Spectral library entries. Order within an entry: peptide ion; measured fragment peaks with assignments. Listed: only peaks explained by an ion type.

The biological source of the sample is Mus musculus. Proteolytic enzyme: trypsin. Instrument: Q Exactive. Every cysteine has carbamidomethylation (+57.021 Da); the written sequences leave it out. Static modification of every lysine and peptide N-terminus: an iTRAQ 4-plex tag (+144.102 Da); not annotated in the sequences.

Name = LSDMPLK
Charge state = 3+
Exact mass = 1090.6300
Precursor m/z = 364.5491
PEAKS
104.0530|143 [imm M]  145.1080|151 [tag ion]  230.1980|57 [a1]  251.1800|28 [y3^2]  258.1930|88 [b1]
274.1890|13 [y1-NH3]  291.2150|687 [y1]  327.2150|23 [b2-H2O]  345.2260|62 [b2]  404.2990|438 [y2]
442.2420|52 [b3-H2O]  460.2520|1000 [b3]  501.3520|130 [y3]  563.2980|18 [a4]  591.2940|41 [b4]
Posterior probability: 0.99